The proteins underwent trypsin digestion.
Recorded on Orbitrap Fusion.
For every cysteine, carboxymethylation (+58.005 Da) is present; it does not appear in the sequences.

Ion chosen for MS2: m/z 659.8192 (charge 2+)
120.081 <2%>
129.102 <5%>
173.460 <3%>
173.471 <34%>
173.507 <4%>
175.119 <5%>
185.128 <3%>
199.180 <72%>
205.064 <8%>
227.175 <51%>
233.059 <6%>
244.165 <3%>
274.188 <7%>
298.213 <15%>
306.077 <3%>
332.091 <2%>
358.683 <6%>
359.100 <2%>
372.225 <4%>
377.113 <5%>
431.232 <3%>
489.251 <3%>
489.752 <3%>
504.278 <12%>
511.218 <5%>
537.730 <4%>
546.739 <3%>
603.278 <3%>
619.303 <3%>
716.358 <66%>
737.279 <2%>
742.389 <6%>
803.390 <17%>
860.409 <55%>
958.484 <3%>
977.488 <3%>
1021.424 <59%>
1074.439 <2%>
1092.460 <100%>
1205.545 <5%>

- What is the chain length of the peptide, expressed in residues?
  Peptide length = 12 residues.

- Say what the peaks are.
  175.119 y1 +R, 274.188 y2 +V, 504.278 y4 +TE, 619.303 y5 +D, 716.358 y6 +P, 358.683 y6^2+, 803.390 y7 +S, 860.409 y8 +G, 1021.424 y9 +C, 511.218 y9^2+, 1092.460 y10 +A, 546.739 y10^2+, 1205.545 y11 +L, 227.175 b2 +LL, 298.213 b3 +A, 603.278 b6 +CGS, 537.730 y10-H2O^2+, 199.180 a2, 185.128 int(LA), 205.064 int(AC-CO), 233.059 int(AC), 306.077 int(CGS), 377.113 int(ACGS)

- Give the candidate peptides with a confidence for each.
  LLACGSPDTEVR [0.99]

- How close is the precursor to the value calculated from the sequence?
  Theoretical m/z = 659.8190, thus error = +0.3 ppm.

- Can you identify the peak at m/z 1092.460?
  m/z 1092.460 is y10: the last 10 residues (ACGSPDTEVR), charge 1+.